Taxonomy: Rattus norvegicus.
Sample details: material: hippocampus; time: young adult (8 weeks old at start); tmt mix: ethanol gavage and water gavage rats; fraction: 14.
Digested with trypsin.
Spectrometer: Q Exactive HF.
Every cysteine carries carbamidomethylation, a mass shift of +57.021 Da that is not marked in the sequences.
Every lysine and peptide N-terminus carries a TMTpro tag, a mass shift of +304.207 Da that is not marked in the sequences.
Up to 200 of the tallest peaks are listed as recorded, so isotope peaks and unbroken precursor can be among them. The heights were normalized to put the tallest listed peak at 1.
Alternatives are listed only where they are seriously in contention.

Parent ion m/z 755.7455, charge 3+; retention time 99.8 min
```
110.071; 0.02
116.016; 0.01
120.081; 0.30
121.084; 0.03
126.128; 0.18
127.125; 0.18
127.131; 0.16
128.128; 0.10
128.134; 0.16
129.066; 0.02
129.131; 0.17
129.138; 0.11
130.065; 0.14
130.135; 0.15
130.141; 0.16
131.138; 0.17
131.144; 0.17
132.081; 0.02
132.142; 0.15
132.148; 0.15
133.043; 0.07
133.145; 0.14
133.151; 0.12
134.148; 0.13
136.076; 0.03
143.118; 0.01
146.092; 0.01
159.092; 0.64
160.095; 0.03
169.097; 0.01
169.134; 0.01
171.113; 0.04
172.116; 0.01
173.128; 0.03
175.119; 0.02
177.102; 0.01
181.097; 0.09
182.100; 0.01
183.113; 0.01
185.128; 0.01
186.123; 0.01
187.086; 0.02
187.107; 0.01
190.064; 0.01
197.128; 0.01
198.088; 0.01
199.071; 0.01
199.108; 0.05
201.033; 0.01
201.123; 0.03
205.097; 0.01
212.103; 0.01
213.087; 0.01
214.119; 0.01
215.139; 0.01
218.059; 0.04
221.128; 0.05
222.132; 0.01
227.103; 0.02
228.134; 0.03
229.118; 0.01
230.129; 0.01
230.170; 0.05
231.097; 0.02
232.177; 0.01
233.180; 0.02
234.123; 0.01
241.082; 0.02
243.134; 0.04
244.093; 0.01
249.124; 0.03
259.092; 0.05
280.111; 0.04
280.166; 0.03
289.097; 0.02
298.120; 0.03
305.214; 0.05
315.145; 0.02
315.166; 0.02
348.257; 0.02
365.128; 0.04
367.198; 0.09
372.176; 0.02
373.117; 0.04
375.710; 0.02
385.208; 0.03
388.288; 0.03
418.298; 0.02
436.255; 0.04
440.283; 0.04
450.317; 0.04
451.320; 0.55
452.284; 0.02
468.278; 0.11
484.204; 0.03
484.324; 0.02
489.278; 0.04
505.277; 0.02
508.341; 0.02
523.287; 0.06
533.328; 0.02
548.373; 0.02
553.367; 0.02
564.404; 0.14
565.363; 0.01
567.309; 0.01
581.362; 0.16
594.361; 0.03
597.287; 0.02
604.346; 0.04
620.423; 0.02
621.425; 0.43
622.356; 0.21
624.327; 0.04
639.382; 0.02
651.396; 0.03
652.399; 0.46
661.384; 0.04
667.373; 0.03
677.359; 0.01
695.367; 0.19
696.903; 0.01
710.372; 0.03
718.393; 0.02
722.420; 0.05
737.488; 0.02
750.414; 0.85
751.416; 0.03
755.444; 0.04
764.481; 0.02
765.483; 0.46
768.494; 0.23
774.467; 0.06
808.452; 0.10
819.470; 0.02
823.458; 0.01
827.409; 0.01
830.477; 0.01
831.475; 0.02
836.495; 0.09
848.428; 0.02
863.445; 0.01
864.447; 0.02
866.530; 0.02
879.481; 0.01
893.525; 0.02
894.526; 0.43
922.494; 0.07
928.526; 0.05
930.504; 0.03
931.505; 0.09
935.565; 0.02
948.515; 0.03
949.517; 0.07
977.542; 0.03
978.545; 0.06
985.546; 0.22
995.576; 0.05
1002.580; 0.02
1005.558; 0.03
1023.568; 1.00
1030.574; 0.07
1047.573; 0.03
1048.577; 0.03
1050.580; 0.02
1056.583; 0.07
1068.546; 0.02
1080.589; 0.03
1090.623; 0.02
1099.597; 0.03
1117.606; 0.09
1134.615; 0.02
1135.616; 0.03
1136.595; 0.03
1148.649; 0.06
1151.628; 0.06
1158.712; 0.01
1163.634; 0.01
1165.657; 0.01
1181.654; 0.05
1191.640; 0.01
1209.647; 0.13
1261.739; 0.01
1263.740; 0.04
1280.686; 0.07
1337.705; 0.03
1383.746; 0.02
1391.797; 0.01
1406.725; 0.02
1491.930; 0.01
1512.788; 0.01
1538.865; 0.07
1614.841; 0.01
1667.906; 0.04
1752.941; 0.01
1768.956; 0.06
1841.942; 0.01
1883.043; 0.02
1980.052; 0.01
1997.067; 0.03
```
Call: YIALEEWAGCFGIK
Confidence: 0.99
PTMs: only the fixed ones
Molecular formula: C94[13C]14H163N19[15N]4O27S
Precursor error: -0.6 ppm
Share of listed intensity explained: 63%
Measured neutral mass: 2264.215 Da
Order taken from the database: none
Annotation:
120.081  imm F
121.084  imm F iso1
126.128  tag reporter
127.125  tag reporter
127.131  tag reporter
128.128  tag reporter
128.134  tag reporter
129.066  int AG
129.131  tag reporter
129.138  tag reporter
130.135  tag reporter
130.141  tag reporter
131.138  tag reporter
131.144  tag reporter
132.142  tag reporter
132.148  tag reporter
133.043  imm C(cam)
133.145  tag reporter
133.151  tag reporter
134.148  tag reporter
136.076  imm Y
143.118  int GI-CO
159.092  imm W
160.095  imm W iso1
171.113  int GI
172.116  int GI iso1
177.102  int FG-CO
185.128  int IA
190.064  int GC-CO
205.097  int FG
215.139  int LE-CO
218.059  int GC
231.097  int EE-CO
241.082  int EE-H2O
243.134  int LE
259.092  int EE
289.097  int AGC
305.214  whole tag
315.145  int WAG
365.128  int GCF
372.176  int LEE
440.283  a1+
451.320  y1+
468.278  b1+
553.367  a2+
564.404  y2+
581.362  b2+
621.425  y3+
652.399  b3+
737.488  a4+
765.483  b4+
768.494  y4+
866.530  a5+
894.526  b5+
928.526  y5+
985.546  y6+
995.576  a6+
1005.558  b6-H2O+
1023.568  b6+
1056.583  y7+
1181.654  a7+
1191.640  b7-H2O+
1209.647  b7+
1280.686  b8+
1337.705  b9+